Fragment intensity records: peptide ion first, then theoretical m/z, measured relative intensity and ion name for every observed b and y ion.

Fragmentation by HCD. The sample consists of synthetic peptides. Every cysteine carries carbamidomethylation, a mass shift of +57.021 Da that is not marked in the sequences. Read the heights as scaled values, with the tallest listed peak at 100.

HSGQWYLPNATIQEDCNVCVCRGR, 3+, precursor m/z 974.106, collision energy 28
225.098 80 b2
232.140 8 y2
282.120 7 b3
410.178 31 b4
590.760 40 y9^2
596.258 21 b5
648.274 12 y10^2
759.321 23 b6
833.366 6 y13^2
872.405 34 b7
1024.957 100 y17^2
1081.499 32 y18^2
1083.501 8 b9
1180.513 13 y9
1256.070 19 y20^2
1392.126 18 y23^2

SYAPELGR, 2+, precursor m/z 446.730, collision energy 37
175.119 18 y1
232.140 9 y2
251.103 49 b2
286.164 32 y5^2
321.682 1 y6^2
322.140 2 b3
345.224 45 y3
474.267 37 y4
571.320 100 y5
642.357 58 y6
805.420 1 y7

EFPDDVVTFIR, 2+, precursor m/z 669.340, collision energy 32
175.119 11 y1
277.118 9 b2
288.203 6 y2
435.271 12 y3
531.285 100 y9^2
536.319 51 y4
604.819 5 y10^2
635.388 74 y5
703.293 1 b6
734.456 31 y6
849.483 49 y7
964.510 59 y8
1061.563 95 y9

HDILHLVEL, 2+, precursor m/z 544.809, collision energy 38
132.102 13 y1
253.093 17 b2
261.145 5 y2
308.664 100 b5^2
360.213 1 y3
365.206 22 b6^2
366.177 22 b3
414.740 2 b7^2
479.261 69 b4
616.320 57 b5
723.440 1 y6
729.404 9 b6

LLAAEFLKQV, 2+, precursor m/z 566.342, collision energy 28
118.086 6 y1
227.175 80 b2
246.145 12 y2
298.213 30 b3
369.250 6 b4
374.240 30 y3
453.258 3 y8^2
487.324 11 y4
498.292 5 b5
507.803 2 b9^2
509.800 2 y9^2
634.392 22 y5
645.361 15 b6
758.445 9 b7
763.435 21 y6
834.472 31 y7
886.540 6 b8
905.509 100 y8
1014.598 10 b9
1018.593 10 y9

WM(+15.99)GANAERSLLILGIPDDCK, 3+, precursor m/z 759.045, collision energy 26
147.113 8 y1
307.143 15 y2
334.122 16 b2
422.170 9 y3
462.181 5 b4
510.222 5 b9^2
566.764 25 b10^2
623.306 43 b11^2
634.250 100 y5
679.848 26 b12^2
736.390 10 b13^2
747.334 17 y6
764.901 15 b14^2
804.356 81 y7
821.443 5 b15^2
907.477 9 y16^2
917.440 48 y8
971.507 57 y18^2
1030.524 17 y9
1045.024 19 y19^2
1132.520 7 b10
1143.608 10 y10
1245.604 13 b11
1358.688 11 b12
1528.794 5 b14

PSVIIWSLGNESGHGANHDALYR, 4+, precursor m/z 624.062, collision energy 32
175.119 14 y1
185.092 31 b2
284.160 60 b3
338.182 5 y2
385.188 2 y10^3
387.698 6 y6^2
397.245 65 b4
433.206 3 y12^3
451.266 5 y3
476.220 3 y13^3
480.238 1 y8^2
508.749 10 y9^2
510.329 33 b5
514.234 5 y14^3
522.303 28 y4
533.242 17 y15^3
570.936 14 y16^3
577.279 17 y10^2
599.947 9 y17^3
605.789 19 y11^2
637.330 15 y5
649.305 43 y12^2
661.973 13 y18^3
699.668 2 y19^3
713.827 18 y13^2
770.848 22 y14^2
774.389 5 y6
783.440 11 b7
799.359 100 y15^2
855.901 27 y16^2
888.432 6 y7
899.417 49 y17^2
959.469 4 y8
992.456 21 y18^2
1016.491 15 y9
1048.999 3 y19^2
1210.571 3 y11